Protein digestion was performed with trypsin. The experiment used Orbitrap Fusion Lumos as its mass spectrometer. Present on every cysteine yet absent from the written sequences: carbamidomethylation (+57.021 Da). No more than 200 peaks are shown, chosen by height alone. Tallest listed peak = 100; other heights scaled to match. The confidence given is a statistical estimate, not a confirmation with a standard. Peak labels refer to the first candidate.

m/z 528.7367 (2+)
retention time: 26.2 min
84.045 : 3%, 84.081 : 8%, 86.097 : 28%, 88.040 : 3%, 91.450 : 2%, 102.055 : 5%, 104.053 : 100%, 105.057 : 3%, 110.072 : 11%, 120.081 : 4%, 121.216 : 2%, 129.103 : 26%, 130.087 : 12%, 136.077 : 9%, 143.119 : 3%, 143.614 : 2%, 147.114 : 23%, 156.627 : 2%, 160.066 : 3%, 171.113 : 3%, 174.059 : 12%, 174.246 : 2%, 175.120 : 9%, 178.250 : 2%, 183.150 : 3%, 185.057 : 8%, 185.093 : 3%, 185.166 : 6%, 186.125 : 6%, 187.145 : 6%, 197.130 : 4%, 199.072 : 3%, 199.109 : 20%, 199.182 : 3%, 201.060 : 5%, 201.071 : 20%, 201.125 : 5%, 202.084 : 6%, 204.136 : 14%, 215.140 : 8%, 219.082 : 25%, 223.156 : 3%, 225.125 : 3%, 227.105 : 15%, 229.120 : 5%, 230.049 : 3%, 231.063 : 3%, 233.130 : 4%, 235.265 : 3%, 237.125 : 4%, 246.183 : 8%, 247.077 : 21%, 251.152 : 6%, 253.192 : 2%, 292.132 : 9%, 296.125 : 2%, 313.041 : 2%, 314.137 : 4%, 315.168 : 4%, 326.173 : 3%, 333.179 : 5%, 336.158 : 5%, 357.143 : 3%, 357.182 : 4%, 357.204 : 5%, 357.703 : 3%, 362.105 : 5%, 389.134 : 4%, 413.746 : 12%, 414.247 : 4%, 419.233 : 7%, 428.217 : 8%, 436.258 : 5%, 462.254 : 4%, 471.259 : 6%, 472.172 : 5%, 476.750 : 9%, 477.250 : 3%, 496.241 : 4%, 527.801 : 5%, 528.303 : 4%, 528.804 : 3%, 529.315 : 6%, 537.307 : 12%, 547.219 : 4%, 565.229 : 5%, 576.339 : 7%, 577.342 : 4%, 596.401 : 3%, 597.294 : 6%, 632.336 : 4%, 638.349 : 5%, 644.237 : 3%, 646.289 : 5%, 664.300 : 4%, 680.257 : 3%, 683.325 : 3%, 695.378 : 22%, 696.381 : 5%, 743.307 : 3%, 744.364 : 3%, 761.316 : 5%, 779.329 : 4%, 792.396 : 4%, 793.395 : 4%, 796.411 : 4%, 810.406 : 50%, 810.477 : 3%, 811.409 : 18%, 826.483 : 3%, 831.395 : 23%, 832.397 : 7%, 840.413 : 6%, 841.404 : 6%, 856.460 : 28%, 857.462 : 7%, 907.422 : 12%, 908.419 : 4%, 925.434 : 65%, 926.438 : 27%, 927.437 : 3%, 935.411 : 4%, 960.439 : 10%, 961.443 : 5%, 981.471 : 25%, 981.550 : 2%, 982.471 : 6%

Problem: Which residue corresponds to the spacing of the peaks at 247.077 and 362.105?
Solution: Gap of 115.028 observed, consistent with residue mass 115.027 for aspartate (D).

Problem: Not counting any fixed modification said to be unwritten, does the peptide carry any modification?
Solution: Yes, report oxidation to kynurenine on W7.

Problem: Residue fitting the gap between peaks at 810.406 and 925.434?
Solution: The separation is 115.028, consistent with aspartate (D) at residue mass 115.027.

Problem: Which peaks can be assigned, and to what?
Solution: 84.081 imm K-NH3, 88.040 imm D, 104.053 imm M, 105.057 imm M iso1, 129.103 y1-H2O, 130.087 y1-NH3, 147.114 y1, 219.082 a2, 246.183 y2, 247.077 b2, 362.105 b3, 389.134 int DDGT, 419.233 y3-NH3, 436.258 y3, 537.307 y4, 695.378 y6, 696.381 y6 iso1, 792.396 y7-H2O, 810.406 y7, 811.409 y7 iso1, 907.422 y8-H2O, 908.419 y8-H2O iso1, 925.434 y8, 926.438 y8 iso1, 927.437 y8 iso2

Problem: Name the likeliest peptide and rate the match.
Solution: MDDGTTW(kyn)VK
Certainty: high
Competing matches: none

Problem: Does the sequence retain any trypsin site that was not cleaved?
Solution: Zero missed sites.

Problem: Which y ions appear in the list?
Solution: y1, y2, y3, y4, y6, y7 and y8.

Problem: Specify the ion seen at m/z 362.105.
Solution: Identity of m/z 362.105: b3 - the first 3 residues (MDD), charge 1+.